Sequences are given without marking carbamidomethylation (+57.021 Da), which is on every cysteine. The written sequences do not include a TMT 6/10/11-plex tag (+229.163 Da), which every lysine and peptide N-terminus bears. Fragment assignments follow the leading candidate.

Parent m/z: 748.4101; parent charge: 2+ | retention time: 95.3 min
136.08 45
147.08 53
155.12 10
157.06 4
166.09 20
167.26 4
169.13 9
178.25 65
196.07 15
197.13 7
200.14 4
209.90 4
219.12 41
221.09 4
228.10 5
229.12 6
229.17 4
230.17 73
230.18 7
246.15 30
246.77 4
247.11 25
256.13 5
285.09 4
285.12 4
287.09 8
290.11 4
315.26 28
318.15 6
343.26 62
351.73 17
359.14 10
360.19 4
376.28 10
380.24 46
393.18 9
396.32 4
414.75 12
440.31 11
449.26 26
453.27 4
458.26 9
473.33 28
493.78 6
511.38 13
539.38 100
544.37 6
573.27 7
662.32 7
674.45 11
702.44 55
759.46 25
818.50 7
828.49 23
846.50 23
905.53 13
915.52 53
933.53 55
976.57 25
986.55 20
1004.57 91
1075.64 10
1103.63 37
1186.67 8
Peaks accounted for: 136.08 (immonium Y); 147.08 (y1); 169.13 (int. PV-CO); 197.13 (int. PV); 219.12 (int. VM[Oxidation]-CO); 221.09 (int. YG); 229.12 (y2-NH3); 230.17 (intact tag); 246.15 (y2); 247.11 (int. VM[Oxidation]); 315.26 (a1); 318.15 (int. AVM[Oxidation]); 343.26 (b1); 360.19 (int. PVY); 393.18 (y3); 440.31 (b2); 511.38 (a3); 539.38 (b3); 674.45 (a4); 702.44 (b4); 759.46 (b5); 818.50 (a6); 828.49 (b6-H2O); 846.50 (b6); 905.53 (a7); 915.52 (b7-H2O); 933.53 (b7); 976.57 (a8); 986.55 (b8-H2O); 1004.57 (b8); 1075.64 (a9); 1103.63 (b9); 1186.67 (b10-CH4SO)
Proposed peptides:
1) LPVYGSSAVM[Oxidation]VQ (confidence 99%)
Mods: oxidation on M10
Molecular formula: C64[13C]4H111N14[15N]O20S
Error: +6.8 ppm
Share of listed intensity explained: 73%
Cleavages seen: 11 of 11
Protein match: ABC transporter substrate-binding protein (Dhaf_1947, B8FR72)
Protein positions: 246-257
Measured neutral mass: 1494.806 Da
Specificity: one end was not made by the enzyme
Order not fixed by the main ion series: none

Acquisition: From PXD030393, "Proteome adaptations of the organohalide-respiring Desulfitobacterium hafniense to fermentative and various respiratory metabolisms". The sample analysed here came from Desulfitobacterium hafniense DCB-2. Experimental condition: strain: DCB-2; material: cells; extract: OFF-Gel peptide fraction; fraction: 06. Proteins were digested with trypsin. Precursors were fragmented using HCD; instrument: Orbitrap Fusion Lumos.